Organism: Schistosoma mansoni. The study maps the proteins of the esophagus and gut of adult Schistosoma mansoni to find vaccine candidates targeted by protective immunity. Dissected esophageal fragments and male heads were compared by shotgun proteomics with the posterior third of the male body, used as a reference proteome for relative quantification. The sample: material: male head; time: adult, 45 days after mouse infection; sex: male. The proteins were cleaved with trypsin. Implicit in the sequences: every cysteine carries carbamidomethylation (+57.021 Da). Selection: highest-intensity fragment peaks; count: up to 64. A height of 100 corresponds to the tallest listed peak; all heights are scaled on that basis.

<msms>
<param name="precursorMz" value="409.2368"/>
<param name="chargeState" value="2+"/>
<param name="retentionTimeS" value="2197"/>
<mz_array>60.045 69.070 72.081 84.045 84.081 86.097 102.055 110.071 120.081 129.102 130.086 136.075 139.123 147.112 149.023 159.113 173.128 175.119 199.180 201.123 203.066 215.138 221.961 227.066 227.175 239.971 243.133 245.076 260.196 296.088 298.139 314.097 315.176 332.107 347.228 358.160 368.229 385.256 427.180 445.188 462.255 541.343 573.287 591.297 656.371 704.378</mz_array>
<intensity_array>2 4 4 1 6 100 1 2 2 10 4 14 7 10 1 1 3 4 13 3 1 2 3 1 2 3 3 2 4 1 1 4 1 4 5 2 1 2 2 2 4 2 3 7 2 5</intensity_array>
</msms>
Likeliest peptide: ILEDSLK (prob. 0.98)
Modified residues: none | Molecular formula: C36H64N8O13 | Calculated monoisotopic mass: 816.4593 Da | Intensity explained: 77% | Bond coverage: 6 of 6 | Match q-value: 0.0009
Marked peaks: y1+ +K at 147.112, y2+ +L at 260.196, y3+ +S at 347.228, y4+ +D at 462.255, y5+ +E at 591.297, y6+ +L at 704.378, b2+ +IL at 227.175, y1-H2O+ at 129.102, y1-NH3+ at 130.086, y5-H2O+ at 573.287, a2+ at 199.180, int. SL-CO at 173.128, int. SL at 201.123, int. DS at 203.066, int. LE-CO at 215.138, int. ED-H2O at 227.066, int. LE at 243.133, int. ED at 245.076, int. EDS-H2O at 314.097, int. EDS at 332.107, int. LED at 358.160, Imm-S at 60.045, Imm-E-H2O at 84.045, Imm-K-NH3 at 84.081, Imm-L/I at 86.097, Imm-E at 102.055